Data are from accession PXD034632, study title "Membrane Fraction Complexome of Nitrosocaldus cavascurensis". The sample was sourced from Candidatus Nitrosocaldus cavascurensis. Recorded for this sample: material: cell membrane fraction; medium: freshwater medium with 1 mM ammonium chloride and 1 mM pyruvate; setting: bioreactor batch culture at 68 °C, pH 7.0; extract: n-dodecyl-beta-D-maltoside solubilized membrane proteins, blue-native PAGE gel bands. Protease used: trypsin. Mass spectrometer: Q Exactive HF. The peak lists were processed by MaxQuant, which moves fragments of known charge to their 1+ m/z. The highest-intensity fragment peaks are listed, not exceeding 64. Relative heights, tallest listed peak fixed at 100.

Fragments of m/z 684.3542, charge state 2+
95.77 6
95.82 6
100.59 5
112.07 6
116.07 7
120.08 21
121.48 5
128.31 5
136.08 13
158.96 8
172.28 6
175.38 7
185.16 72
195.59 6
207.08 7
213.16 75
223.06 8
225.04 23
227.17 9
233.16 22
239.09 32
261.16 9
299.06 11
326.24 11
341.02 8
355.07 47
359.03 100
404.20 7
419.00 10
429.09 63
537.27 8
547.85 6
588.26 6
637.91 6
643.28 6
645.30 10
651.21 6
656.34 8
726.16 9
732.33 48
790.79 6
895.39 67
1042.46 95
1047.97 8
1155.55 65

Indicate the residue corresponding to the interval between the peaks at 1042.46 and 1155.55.
For a gap of 113.09, the match is leucine or isoleucine (L/I), with residue mass 113.08.

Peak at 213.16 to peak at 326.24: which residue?
Between the peaks lies a gap of 113.08, matching leucine or isoleucine (L/I), for which the residue mass is 113.08.

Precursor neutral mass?
Using (m/z − 1.00728) × 2, the mass is 1366.694 Da.

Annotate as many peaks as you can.
1042.46 -> y8, 213.16 -> b2, 185.16 -> a2, 895.39 -> y7, 1155.55 -> y9, 732.33 -> y6, 233.16 -> int IF-CO, 120.08 -> immonium F, 136.08 -> immonium Y, 326.24 -> b3, 645.30 -> y5, 227.17 -> int II, 261.16 -> int IF

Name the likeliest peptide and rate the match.
VIIFYSSYYGR (99%)

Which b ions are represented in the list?
b2 and b3.

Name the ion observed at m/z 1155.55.
m/z 1155.55 is identified as y9, representing the last 9 residues (IFYSSYYGR), charge 1+.

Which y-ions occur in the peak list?
y5, y6, y7, y8 and y9.